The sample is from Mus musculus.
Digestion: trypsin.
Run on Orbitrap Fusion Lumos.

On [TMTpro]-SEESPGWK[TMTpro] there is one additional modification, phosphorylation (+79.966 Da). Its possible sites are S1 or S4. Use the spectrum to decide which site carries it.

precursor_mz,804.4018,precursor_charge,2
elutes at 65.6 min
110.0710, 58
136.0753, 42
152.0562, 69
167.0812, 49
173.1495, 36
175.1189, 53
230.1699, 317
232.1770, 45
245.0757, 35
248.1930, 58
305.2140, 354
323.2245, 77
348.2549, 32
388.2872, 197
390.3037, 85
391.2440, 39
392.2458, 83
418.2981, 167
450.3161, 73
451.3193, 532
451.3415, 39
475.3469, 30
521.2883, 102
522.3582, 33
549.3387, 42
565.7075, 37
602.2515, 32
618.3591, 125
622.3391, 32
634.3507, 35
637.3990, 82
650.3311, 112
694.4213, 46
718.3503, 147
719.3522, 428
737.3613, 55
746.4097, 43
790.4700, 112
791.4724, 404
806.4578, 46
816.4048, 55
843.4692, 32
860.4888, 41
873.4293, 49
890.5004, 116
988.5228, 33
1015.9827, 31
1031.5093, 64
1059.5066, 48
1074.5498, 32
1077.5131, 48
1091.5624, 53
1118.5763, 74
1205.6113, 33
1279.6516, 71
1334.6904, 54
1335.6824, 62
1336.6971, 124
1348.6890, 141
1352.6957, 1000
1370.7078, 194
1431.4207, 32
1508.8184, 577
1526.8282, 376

Putting the modification on S4 matches b(1) at 392.2458, b(2) at 521.2883 and b(3) at 650.3311; putting it on S1 does not. The site is S4: [TMTpro]-SEES[Phospho]PGWK[TMTpro].

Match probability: 0.99
What each peak is:
451.3193  y(1)
637.3990  y(2)
694.4213  y(3)
791.4724  y(4)
392.2458  b(1)
521.2883  b(2)
650.3311  b(3)
860.4888  y(5)-H3PO4
1118.5763  y(7)-H3PO4
719.3522  b(4)-H3PO4
816.4048  b(5)-H3PO4
873.4293  b(6)-H3PO4
1059.5066  b(7)-H3PO4
622.3391  a(3)
305.2140  whole tag